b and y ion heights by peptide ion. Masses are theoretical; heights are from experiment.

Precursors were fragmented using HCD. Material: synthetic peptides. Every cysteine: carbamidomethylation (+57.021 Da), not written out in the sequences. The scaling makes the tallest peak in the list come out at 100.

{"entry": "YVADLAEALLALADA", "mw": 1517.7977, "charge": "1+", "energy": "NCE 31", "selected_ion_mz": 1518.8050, "data": [[263.139,11,"b2"],[334.176,10,"b3"],[449.203,28,"b4"],[562.287,29,"b5"],[633.324,27,"b6"],[762.367,46,"b7"],[833.404,92,"b8"],[946.488,100,"b9"],[1059.572,38,"b10"],[1130.609,23,"b11"]]}

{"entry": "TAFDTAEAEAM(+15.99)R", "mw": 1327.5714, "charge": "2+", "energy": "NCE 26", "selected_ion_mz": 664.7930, "data": [[173.092,100,"b2"],[175.119,9,"y1"],[320.160,22,"b3"],[322.154,8,"y2"],[361.661,1,"y6^2"],[393.191,25,"y3"],[397.179,1,"y7^2"],[435.187,35,"b4"],[447.703,9,"y8^2"],[505.216,1,"y9^2"],[522.234,32,"y4"],[536.235,15,"b5"],[578.751,25,"y10^2"],[593.271,71,"y5"],[607.272,9,"b6"],[614.269,2,"y11^2"],[722.314,79,"y6"],[736.315,5,"b7"],[793.351,70,"y7"],[807.352,2,"b8"],[894.399,57,"y8"],[936.395,1,"b9"],[1009.425,62,"y9"],[1156.494,38,"y10"],[1227.531,1,"y11"]]}

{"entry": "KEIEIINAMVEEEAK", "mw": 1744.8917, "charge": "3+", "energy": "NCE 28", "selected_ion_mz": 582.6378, "data": [[147.113,4,"y1"],[218.150,11,"y2"],[258.145,2,"b2"],[347.193,6,"y3"],[352.677,7,"y6^2"],[363.723,7,"b6^2"],[371.229,6,"b3"],[418.197,6,"y7^2"],[420.745,8,"b7^2"],[456.263,16,"b8^2"],[476.235,15,"y4"],[500.271,9,"b4"],[510.737,1,"y9^2"],[605.278,59,"y5"],[613.356,67,"b5"],[704.346,100,"y6"],[726.440,29,"b6"],[835.387,52,"y7"],[840.483,29,"b7"],[906.424,26,"y8"],[911.520,39,"b8"],[1020.467,24,"y9"],[1042.560,11,"b9"],[1133.551,1,"y10"]]}

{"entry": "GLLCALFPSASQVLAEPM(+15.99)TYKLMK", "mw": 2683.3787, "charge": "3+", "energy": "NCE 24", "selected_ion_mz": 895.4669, "data": [[147.113,2,"y1"],[171.113,3,"b2"],[284.197,8,"b3"],[444.228,6,"b4"],[514.269,3,"y8^2"],[515.265,16,"b5"],[578.791,2,"y9^2"],[628.349,14,"b6"],[775.417,18,"b7"],[784.415,2,"y13^2"],[955.492,100,"y17^2"],[1027.531,13,"y8"],[1029.026,59,"y18^2"],[1030.539,4,"b10"],[1085.568,32,"y19^2"],[1121.087,23,"y20^2"],[1156.574,5,"y9"],[1201.102,17,"y21^2"],[1227.611,8,"y10"],[1257.644,4,"y22^2"],[1340.695,3,"y11"]]}